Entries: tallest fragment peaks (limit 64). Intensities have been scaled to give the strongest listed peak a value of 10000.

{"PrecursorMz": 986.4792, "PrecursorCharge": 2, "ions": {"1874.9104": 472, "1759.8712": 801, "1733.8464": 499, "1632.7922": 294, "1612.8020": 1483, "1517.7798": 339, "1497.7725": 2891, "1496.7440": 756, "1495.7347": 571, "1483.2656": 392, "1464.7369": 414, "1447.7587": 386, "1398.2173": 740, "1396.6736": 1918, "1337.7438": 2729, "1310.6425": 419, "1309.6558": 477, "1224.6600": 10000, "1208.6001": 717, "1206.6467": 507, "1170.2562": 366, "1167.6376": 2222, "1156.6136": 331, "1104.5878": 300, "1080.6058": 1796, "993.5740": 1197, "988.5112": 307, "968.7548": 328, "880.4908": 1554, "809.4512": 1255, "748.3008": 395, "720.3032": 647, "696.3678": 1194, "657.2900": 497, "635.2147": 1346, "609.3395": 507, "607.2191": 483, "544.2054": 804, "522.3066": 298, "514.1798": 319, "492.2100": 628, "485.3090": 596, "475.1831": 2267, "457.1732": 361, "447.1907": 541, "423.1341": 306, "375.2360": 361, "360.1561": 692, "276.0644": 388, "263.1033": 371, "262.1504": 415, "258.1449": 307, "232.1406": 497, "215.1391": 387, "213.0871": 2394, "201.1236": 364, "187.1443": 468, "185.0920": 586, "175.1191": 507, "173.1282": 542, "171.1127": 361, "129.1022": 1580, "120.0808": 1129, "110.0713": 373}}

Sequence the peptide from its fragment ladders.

At charge 2+, a precursor m/z of 986.4792 gives a neutral mass of 1970.944 Da.

The y ladder begins at 19.018 (water plus a proton) and is read from the C-terminus:
y1 175.1191: +156.1013 = R
y2 262.1504: +87.0313 = S
y3 375.2360: +113.0856 = L/I
y4 522.3066: +147.0706 = F
y5 609.3395: +87.0329 = S
y6 696.3678: +87.0283 = S
y7 809.4512: +113.0834 = L/I
y8 880.4908: +71.0396 = A
y9 993.5740: +113.0832 = L/I
y10 1080.6058: +87.0318 = S
y11 1167.6376: +87.0318 = S
y12 1224.6600: +57.0224 = G
y13 1337.7438: +113.0838 = L/I
y14 1497.7725: +160.0287 = C(+57.02)
y15 1612.8020: +115.0295 = D
y16 1759.8712: +147.0692 = F
y17 1874.9104: +115.0392 = D
MH+ - last y ion: 97.04 = P

Beginning at a proton (1.007), read the b ions from the N-terminus:
b2 213.0871: +212.0798 = possibly D + P
b3 360.1561: +147.0690 = F
b4 475.1831: +115.0270 = D
b5 635.2147: +160.0316 = C(+57.02)
b6 748.3008: +113.0861 = L/I

PDFDC[+57.0215]IGSSLALSSFLSR is the matched peptide, and its calculated mass is 1970.941 Da. Caveat: nothing in these steps tells L from I.

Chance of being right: 0.99
Marked peaks: 1224.6600: y12; 1497.7725: y14; 1337.7438: y13; 213.0871: b2; 475.1831: b4; 1167.6376: y11; 1080.6058: y10; 880.4908: y8; 1612.8020: y15; 635.2147: b5; 809.4512: y7; 993.5740: y9; 696.3678: y6; 120.0808: immonium F; 1759.8712: y16; 360.1561: b3; 720.3032: a6; 185.0920: a2; 173.1282: int SL-28; 447.1907: a4; 1206.6467: y12-18; 175.1191: y1; 609.3395: y5; 607.2191: a5; 1874.9104: y17; 262.1504: y2; 748.3008: b6; 276.0644: int DC[+57.0215]; 263.1033: int DF; 201.1236: int SL; 375.2360: y3; 171.1127: int IG; 457.1732: b4-18; 258.1449: int IGS; 423.1341: int FDC[+57.0215]; 522.3066: y4